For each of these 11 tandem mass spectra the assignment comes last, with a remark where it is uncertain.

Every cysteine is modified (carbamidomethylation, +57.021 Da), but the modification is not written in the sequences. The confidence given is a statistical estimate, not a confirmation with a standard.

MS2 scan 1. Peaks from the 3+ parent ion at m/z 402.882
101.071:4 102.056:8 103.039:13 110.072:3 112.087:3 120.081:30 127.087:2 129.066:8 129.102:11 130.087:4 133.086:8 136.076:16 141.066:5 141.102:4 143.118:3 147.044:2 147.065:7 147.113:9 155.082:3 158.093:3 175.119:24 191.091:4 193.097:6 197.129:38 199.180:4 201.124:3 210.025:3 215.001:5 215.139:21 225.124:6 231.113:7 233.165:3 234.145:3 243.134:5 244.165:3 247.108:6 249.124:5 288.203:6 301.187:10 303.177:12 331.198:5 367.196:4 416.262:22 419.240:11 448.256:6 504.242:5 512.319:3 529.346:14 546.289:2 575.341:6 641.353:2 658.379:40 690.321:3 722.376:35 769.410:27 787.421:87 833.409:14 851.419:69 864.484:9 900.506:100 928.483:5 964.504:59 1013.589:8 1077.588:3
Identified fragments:
900.506: y7-CH4SO
787.421: y6-CH4SO
851.419: y6
964.504: y7
658.379: y5-CH4SO
722.376: y5
120.081: Imm-F
175.119: y1
215.139: a2
833.409: y6-H2O
419.240: y3
1013.589: y8-CH4SO
102.056: a1
575.341: y4
225.124: b2-H2O
243.134: b2
112.087: Imm-R-NH3
158.093: y1-NH3
1077.588: y8
Top hit: ELLEM(+15.99)RPFR [99%]

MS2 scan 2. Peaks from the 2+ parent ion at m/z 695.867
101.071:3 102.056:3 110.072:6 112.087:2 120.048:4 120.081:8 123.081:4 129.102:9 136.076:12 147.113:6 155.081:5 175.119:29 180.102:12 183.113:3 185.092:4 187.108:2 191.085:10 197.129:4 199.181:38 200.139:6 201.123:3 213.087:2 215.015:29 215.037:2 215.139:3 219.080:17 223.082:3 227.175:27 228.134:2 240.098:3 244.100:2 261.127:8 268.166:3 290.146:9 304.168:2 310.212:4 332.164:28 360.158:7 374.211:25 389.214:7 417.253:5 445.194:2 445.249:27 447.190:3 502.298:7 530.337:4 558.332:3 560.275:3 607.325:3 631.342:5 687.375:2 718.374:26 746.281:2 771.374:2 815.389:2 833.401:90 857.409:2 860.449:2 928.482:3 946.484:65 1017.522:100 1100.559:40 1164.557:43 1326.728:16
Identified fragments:
1017.522: y9
833.401: y7
946.484: y8
1164.557: y10
1100.559: y10-CH4SO
199.181: a2
175.119: y1
332.164: internal LM(+15.99)A
227.175: b2
445.249: b4
718.374: y6
374.211: b3
219.080: internal M(+15.99)A
191.085: internal M(+15.99)A-CO
290.146: y2
261.127: internal LM(+15.99)
389.214: y3
502.298: y4
631.342: y5
417.253: a4
530.337: a5
310.212: b3-CH4SO
447.190: internal M(+15.99)AID
102.056: Imm-E
928.482: y8-H2O
558.332: b5
445.194: internal IDSE
112.087: Imm-R-NH3
815.389: y7-H2O
Top hit: ILM(+15.99)AIDSELVDR [99%]

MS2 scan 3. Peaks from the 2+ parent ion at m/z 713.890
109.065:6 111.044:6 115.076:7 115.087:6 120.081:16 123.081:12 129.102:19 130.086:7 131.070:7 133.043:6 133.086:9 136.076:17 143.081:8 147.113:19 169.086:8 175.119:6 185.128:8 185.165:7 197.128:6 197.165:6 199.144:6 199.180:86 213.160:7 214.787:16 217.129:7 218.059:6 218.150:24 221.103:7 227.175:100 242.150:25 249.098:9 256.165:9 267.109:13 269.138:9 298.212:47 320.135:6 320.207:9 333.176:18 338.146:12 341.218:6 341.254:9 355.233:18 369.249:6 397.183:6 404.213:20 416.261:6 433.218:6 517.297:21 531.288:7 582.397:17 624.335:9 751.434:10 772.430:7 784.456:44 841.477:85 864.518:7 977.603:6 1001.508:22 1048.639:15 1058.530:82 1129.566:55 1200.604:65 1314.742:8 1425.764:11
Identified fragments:
227.175: b2
199.180: a2
841.477: y9
1058.530: y11
1200.604: y13
1129.566: y12
298.212: b3
784.456: y8
218.150: y2
1001.508: y10
517.297: y5
404.213: y4
129.102: y1-H2O
147.113: y1
333.176: y3
355.233: internal GLLA
341.254: a4
256.165: internal LAA
143.081: internal AA
185.128: internal LA
130.086: y1-NH3
133.043: Imm-C(cam)
369.249: b4
115.087: internal AA-CO
218.059: internal GC
Top hit: LLAAGCGPGLLADAK [99%]

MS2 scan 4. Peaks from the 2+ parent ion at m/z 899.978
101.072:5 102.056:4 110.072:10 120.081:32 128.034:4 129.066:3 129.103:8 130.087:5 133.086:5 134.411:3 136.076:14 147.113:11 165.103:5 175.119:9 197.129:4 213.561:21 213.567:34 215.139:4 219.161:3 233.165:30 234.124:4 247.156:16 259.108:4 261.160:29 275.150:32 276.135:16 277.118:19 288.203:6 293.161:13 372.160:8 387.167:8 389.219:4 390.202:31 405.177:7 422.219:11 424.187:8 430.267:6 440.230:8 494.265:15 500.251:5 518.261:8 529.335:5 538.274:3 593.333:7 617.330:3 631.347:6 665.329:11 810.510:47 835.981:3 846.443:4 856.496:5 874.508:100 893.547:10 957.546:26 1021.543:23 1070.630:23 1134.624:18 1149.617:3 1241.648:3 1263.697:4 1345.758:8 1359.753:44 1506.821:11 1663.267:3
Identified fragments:
874.508: y8
810.510: y8-CH4SO
120.081: Imm-F
390.202: b3
233.165: a2
261.160: b2
957.546: y9-CH4SO
1070.630: y10-CH4SO
1021.543: y9
1134.624: y10
494.265: y4
147.113: y1
665.329: b5
387.167: internal EFQ-H2O
424.187: internal FEF
518.261: internal EFQL
1345.758: y12-CH4SO
129.103: y1-H2O
405.177: internal EFQ
593.333: y5
430.267: y4-CH4SO
529.335: y5-CH4SO
856.496: y8-H2O
130.087: y1-NH3
101.072: Imm-Q
102.056: Imm-E
389.219: internal FQL
Top hit: IFEFQLM(+15.99)PALVSM(+15.99)LK [90%]; or IFEQFLM(+15.99)PALVSM(+15.99)LK [5%]
Two adjacent residues could be the other way round.

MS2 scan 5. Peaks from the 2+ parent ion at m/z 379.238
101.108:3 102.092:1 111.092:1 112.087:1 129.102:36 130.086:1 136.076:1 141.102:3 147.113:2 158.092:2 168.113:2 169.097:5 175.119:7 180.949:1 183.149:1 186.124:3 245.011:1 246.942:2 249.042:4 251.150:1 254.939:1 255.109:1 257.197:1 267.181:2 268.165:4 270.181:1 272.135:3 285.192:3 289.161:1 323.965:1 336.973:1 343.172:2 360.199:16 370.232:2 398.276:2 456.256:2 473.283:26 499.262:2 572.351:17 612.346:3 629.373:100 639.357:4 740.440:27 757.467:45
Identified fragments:
629.373: y6
757.467: prec
473.283: y4
572.351: y5
360.199: y3
175.119: y1
169.097: b2-NH3
268.165: b3-NH3
186.124: b2
612.346: y6-NH3
272.135: y2-NH3
285.192: b3
101.108: a1
370.232: prec-H2O 2+
343.172: y3-NH3
398.276: b4
267.181: b3-H2O
456.256: y4-NH3
158.092: y1-NH3
168.113: b2-H2O
289.161: y2
112.087: Imm-R-NH3
257.197: a3
270.181: internal GVL
Top hit: KGVLANR [99%]

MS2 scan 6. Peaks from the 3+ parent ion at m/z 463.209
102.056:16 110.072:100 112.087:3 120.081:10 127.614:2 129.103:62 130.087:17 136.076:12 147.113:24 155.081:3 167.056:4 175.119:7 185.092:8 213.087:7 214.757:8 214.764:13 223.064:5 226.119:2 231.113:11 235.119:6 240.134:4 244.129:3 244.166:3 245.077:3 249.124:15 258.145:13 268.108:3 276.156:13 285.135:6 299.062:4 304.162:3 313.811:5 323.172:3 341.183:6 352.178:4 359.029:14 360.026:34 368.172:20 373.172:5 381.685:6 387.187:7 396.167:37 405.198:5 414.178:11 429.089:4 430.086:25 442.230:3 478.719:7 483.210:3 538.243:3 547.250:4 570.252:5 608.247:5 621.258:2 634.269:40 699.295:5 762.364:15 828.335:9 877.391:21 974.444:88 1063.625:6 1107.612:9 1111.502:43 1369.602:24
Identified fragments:
129.103: y1-H2O
147.113: y1
130.087: y1-NH3
102.056: Imm-E
249.124: b2
276.156: y2
258.145: y2-H2O
231.113: b2-H2O
120.081: Imm-F
570.252: y10 2+
621.258: b6
Top hit: TFDAGEFTGWEK [90%]

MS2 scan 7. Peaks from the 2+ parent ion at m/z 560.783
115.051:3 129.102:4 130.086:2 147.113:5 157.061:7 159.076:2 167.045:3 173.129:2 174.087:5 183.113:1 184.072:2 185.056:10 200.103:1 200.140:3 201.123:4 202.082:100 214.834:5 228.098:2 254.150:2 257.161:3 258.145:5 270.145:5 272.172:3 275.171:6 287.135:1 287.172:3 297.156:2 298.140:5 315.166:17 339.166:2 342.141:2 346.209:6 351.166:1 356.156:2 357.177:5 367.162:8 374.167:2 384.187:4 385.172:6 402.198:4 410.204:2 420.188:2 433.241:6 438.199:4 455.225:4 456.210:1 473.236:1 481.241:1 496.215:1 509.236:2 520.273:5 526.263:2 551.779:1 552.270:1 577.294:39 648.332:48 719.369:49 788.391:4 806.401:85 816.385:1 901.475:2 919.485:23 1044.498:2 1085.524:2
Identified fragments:
806.401: y7
719.369: y6
315.166: b3
385.172: b4-NH3
258.145: b2
357.177: b7-H2O 2+
298.140: b3-NH3
788.391: y7-H2O
384.187: b4-H2O
402.198: b4
287.172: a3
297.156: b3-H2O
551.779: prec-H2O 2+
552.270: prec-NH3 2+
Top hit: KEGSSEISQR [70%]; or something unlisted [30%]

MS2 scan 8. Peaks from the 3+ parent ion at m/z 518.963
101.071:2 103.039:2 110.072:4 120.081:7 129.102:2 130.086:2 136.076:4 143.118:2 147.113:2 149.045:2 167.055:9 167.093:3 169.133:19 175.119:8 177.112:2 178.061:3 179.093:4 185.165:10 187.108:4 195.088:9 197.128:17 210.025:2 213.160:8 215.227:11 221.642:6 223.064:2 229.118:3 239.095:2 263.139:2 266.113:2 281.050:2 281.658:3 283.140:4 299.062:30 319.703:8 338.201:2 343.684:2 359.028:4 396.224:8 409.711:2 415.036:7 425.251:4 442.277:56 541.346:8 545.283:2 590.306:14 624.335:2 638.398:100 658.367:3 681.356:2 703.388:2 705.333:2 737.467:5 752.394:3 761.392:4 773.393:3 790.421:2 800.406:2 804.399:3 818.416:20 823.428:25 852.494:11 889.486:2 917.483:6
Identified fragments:
638.398: y5
818.416: b7
319.703: y5 2+
120.081: Imm-F
917.483: b8
737.467: y6
136.076: Imm-Y
101.071: a1
705.333: b6
129.102: y1-H2O
130.086: y1-NH3
147.113: y1
800.406: b7-H2O
Top hit: QAMFLNLVYKSLK [60%]; or something unlisted [40%]

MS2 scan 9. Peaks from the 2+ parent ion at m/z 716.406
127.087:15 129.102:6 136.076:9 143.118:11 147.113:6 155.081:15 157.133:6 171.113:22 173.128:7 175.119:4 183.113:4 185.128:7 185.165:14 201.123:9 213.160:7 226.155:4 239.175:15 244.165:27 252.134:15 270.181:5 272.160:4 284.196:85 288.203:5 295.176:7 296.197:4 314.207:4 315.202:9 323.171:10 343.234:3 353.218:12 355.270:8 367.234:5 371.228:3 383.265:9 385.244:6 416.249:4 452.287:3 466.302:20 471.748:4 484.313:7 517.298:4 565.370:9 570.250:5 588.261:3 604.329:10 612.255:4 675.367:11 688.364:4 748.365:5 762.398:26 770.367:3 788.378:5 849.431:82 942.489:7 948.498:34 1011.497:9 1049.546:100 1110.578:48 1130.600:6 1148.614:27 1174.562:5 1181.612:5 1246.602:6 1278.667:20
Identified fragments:
284.196: b3
948.498: y8
1148.614: y10
171.113: b2
466.302: b5-H2O
143.118: a2
484.313: b5
1130.600: y10-H2O
385.244: internal LLSA
288.203: y2
296.197: internal LLS-H2O
272.160: internal LSA
314.207: internal LLS
175.119: y1
Top hit: GLLLSASKQDMIR [30%]; or something unlisted [70%]

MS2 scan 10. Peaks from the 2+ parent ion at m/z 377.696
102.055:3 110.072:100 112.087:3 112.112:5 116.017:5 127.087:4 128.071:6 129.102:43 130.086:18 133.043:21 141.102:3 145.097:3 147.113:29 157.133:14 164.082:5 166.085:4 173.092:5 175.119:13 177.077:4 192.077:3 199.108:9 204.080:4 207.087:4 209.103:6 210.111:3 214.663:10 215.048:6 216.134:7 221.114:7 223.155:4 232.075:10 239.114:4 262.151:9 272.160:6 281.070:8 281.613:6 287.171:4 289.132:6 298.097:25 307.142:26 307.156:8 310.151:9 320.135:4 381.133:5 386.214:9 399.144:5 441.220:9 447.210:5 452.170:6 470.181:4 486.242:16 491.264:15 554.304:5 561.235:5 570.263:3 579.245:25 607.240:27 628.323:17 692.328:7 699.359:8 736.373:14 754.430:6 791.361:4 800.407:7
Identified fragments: -
Top hit: no peptide assigned

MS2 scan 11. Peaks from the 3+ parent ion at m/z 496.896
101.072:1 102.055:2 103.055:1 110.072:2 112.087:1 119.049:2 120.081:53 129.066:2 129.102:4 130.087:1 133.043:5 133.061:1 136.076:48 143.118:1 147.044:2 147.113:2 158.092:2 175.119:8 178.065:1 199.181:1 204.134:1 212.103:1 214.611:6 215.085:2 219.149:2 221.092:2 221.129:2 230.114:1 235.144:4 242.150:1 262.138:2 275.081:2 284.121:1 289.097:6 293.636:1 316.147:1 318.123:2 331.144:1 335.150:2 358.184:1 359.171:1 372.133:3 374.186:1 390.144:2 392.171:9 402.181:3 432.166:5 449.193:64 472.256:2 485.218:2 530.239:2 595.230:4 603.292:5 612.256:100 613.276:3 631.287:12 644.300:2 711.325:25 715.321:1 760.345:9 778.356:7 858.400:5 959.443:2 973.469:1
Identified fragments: -
Top hit: unidentified

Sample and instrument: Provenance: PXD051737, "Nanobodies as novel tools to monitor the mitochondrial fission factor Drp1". Source organism: Homo sapiens. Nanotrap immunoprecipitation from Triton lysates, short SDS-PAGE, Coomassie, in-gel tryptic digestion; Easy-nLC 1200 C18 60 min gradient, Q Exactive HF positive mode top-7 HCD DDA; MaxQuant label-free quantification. Protein digestion was performed with trypsin. The measurements were made on Q Exactive HF. Fragment m/z values are singly charged equivalents where a charge could be assigned, and as recorded otherwise.